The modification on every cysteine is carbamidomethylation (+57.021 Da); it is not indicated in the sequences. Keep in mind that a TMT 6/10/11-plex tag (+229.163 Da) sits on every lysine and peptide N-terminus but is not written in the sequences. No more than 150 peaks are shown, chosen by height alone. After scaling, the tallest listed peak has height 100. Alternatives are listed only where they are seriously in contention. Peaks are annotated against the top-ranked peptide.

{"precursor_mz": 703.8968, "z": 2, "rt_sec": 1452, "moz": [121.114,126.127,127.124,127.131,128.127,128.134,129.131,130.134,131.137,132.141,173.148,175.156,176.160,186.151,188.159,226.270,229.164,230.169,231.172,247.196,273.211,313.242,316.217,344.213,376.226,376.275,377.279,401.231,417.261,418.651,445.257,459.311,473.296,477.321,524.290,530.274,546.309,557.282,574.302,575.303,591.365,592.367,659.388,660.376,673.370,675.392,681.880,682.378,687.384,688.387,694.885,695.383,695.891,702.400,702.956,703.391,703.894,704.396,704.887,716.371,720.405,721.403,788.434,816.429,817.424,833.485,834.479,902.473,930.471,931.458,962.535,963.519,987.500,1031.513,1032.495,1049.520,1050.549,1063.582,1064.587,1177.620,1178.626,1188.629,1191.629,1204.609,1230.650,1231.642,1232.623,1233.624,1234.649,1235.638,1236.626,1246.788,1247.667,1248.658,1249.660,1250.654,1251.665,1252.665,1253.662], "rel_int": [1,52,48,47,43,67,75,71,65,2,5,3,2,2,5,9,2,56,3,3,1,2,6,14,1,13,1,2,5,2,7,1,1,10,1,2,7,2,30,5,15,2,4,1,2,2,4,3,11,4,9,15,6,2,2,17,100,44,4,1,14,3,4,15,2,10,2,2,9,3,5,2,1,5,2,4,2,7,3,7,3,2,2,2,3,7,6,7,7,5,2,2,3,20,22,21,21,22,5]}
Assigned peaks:
| m/z | ion |
|---|---|
| 376.275 | y1 |
| 477.321 | y2 |
| 591.365 | y3 |
| 720.405 | y4 |
| 833.485 | y5 |
| 962.535 | y6 |
| 1063.582 | y7 |
| 344.213 | b1 |
| 445.257 | b2 |
| 574.302 | b3 |
| 687.384 | b4 |
| 816.429 | b5 |
| 930.471 | b6 |
| 1031.513 | b7 |
| 459.311 | y2-H2O |
| 702.400 | y4-H2O |
| 557.282 | b3-NH3 |
| 316.217 | a1 |
| 417.261 | a2 |
| 546.309 | a3 |
| 659.388 | a4 |
| 788.434 | a5 |
| 902.473 | a6 |
| 694.885 | prec-H2O(2+) |
| 695.383 | prec-NH3(2+) |
| 703.894 | prec(2+) |
| 230.169 | whole tag |
| 126.127 | reporter |
| 127.124 | reporter |
| 127.131 | reporter |
| 128.127 | reporter |
| 128.134 | reporter |
| 129.131 | reporter |
| 130.134 | reporter |
| 131.137 | reporter |
| 132.141 | reporter+i |
| 231.172 | whole tag+i |
| 377.279 | y1+i |
| 575.303 | b3+i |
| 592.367 | y3+i |
| 688.387 | b4+i |
| 695.891 | prec-NH3(2+)+i |
| 704.396 | prec(2+)+i |
| 721.403 | y4+i |
| 1064.587 | y7+i |
Peptide candidates:
- NTEIENTK	0.99
Modified residues: only the fixed ones; Elemental formula: C54[13C]8H105N13[15N]2O21; Error: -2.0 ppm; Share of listed intensity explained: 77%; Cleavages seen: 7 of 7; From protein: Tax1-binding protein 1 (TAX1BP1, Q86VP1); Protein's organism: Homo sapiens; Order not shown by the fragments: none

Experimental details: The sample is from Homo sapiens. The sample: strain: SaOS-2; material: osteosarcoma cells; tmt mix: MST4 overexpression and empty vector control, three replicates each. Enzyme: trypsin. Setup: Orbitrap Fusion, HCD.